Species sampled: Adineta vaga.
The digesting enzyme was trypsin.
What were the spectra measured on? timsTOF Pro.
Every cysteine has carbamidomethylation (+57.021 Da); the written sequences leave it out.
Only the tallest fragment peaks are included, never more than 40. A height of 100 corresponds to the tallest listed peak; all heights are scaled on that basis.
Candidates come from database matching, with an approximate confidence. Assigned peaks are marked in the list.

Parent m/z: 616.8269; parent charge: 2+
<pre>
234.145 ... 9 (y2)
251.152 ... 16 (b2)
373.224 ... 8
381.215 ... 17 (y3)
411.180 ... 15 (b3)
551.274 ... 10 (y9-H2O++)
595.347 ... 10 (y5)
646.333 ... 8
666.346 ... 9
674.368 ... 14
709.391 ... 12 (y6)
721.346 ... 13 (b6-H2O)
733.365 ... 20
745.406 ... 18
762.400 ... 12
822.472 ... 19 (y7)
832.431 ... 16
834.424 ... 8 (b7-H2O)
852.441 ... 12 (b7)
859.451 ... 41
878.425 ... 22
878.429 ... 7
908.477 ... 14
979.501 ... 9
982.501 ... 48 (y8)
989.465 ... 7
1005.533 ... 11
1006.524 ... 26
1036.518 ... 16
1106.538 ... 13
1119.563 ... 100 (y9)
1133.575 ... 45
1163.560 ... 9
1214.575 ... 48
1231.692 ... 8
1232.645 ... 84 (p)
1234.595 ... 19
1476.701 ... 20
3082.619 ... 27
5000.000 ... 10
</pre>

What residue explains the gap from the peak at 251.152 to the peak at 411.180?
The gap comes to 160.028. The residue that fits is cysteine (C) with carbamidomethylation, residue mass 160.031.

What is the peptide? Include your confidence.
IHCLNTLFSK [0.99]